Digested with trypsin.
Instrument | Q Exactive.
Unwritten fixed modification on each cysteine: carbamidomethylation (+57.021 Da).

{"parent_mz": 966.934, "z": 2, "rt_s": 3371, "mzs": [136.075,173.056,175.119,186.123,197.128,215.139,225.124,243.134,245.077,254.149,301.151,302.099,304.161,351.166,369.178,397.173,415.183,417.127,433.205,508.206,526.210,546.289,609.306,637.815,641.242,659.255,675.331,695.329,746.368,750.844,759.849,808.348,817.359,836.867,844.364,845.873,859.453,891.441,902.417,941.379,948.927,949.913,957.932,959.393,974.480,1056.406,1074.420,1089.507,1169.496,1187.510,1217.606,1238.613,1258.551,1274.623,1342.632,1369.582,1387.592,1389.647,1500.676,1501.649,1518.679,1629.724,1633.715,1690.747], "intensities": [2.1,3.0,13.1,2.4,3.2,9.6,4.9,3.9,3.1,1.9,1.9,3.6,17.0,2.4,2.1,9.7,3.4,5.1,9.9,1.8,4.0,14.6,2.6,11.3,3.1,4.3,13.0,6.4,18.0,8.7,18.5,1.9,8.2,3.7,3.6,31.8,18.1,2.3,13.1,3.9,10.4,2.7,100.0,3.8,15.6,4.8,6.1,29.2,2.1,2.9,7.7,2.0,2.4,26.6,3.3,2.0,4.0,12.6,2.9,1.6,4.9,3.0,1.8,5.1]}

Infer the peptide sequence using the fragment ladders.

With m/z 966.934 and charge 2+, the precursor has a neutral mass of 1931.853 Da.

Series: y; read from: C-terminus; start: water plus a proton (19.018):
y1 175.119: +156.101 = R
y2 304.161: +129.042 = E
y3 433.205: +129.044 = E
y4 546.289: +113.084 = L/I
y5 675.331: +129.042 = E
y6 746.368: +71.037 = A
y7 859.453: +113.085 = L/I
y8 974.480: +115.027 = D
y9 1089.507: +115.027 = D
y10 1217.606: +128.099 = K
y11 1274.623: +57.017 = G
y12 1389.647: +115.024 = D
y13 1518.679: +129.032 = E
y14 1633.715: +115.036 = D
y15 1690.747: +57.032 = G
From: last y ion; to: whole peptide (MH+); difference: 242.11 = possibly E + L/I, or N + Q

b series read N-terminus first; origin at a proton (1.007):
b2 243.134: +242.127 = possibly E + L/I, or K + N
b4 415.183: +172.049 = possibly D + G
b6 659.255: +244.072 = possibly D + E, or M(+15.99) + P
b8 844.364: +185.109 = possibly G + K
b9 959.393: +115.029 = D
b10 1074.420: +115.027 = D
b11 1187.510: +113.090 = L/I
b12 1258.551: +71.041 = A
b13 1387.592: +129.041 = E
b14 1500.676: +113.084 = L/I
b15 1629.724: +129.048 = E
Subtract the last b ion from the whole peptide (MH+, less water): 285.13 = possibly E + R

From these steps alone: [gap 242.127]GDEDGKDDLAELEER. Read L as L or I.

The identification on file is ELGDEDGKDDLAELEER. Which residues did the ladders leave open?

EL weighs 242.127, for the gap of 242.127.
Its calculated mass is 1931.860 Da, and the precursor gives 1931.853.

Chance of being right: 0.99
Identified fragments:
- 957.932: p-H2O++
- 845.873: y15++
- 1089.507: y9
- 1274.623: y11
- 759.849: y13++
- 859.453: y7
- 746.368: y6
- 304.161: y2
- 974.480: y8
- 546.289: y4
- 175.119: y1
- 902.417: y16++
- 675.331: y5
- 1389.647: y12
- 637.815: y11++
- 433.205: y3
- 397.173: b4-H2O
- 215.139: a2
- 750.844: b14++
- 817.359: y14++
- 1217.606: y10
- 695.329: y12++
- 1074.420: b10
- 417.127: GDED internal
- 1690.747: y15
- 1518.679: y13
- 225.124: b2-H2O
- 1056.406: b10-H2O
- 659.255: b6
- 526.210: b5-H2O
- 1387.592: b13
- 243.134: b2
- 941.379: b9-H2O
- 959.393: b9
- 836.867: y15-H2O++
- 302.099: GDE internal
- 844.364: b8
- 415.183: b4
- 641.242: b6-H2O
- 245.077: DE internal
- 173.056: GD internal
- 1629.724: b15
- 1500.676: b14
- 1187.510: b11
- 609.306: y10++
- 186.123: GK internal
- 1258.551: b12
- 1169.496: b11-H2O
- 1369.582: b13-H2O
- 301.151: DGK internal
- 1633.715: y14
- 1501.649: y13-NH3